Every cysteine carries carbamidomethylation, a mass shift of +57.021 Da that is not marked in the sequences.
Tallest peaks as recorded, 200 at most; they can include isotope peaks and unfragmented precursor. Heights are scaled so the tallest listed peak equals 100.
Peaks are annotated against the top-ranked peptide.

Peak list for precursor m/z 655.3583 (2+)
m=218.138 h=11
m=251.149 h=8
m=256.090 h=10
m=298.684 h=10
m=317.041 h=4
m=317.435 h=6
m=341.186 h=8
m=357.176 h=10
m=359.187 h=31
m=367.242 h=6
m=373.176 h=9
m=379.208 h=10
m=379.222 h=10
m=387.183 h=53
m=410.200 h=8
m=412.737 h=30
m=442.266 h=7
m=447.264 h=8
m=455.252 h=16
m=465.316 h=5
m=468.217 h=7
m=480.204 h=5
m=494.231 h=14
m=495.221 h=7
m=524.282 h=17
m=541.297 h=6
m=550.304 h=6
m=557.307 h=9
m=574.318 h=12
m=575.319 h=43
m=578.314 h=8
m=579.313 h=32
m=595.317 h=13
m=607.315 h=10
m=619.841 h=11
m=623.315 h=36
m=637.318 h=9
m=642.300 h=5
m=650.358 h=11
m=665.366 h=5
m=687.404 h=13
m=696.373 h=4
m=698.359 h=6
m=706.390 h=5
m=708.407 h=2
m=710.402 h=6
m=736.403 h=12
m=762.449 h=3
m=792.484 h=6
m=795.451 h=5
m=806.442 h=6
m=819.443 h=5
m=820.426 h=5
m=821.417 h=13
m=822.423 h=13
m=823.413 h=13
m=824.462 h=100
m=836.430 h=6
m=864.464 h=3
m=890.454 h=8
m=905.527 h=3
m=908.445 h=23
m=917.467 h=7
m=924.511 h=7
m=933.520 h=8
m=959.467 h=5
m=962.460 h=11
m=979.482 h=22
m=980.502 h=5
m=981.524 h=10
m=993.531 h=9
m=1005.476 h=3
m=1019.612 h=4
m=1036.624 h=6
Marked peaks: 574.318 y5; 687.404 y6; 824.462 y7; 412.737 y7^2+; 1036.624 y9; 619.841 y11^2+; 387.183 b4; 623.315 b6; 736.403 b7; 864.464 b8; 979.482 b9; 806.442 y7-H2O; 905.527 y8-H2O; 256.090 b3-H2O; 962.460 b9-NH3; 595.317 a6; 708.407 a7; 357.176 int(LQD); 379.208 int(HLQ)
Hits:
  ASDLVHLQDLAK, secure
Elemental formula: C57H96N16O19 | Monoisotopic mass: 1308.7038 Da | Mass error: -1.3 ppm | Bonds covered: 8 of 11 | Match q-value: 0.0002 | Species: Mus musculus

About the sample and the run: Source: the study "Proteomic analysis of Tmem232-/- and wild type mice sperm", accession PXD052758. This one is from Mus musculus. Experimental condition: material: sperm from caudal epididymis; time: 8 weeks old; multiplexed genotypes: Tmem232 knockout and wild type. Protease for the digest: trypsin. Instrument for these spectra: timsTOF Pro. The peak lists were processed by MaxQuant, which moves fragments of known charge to their 1+ m/z.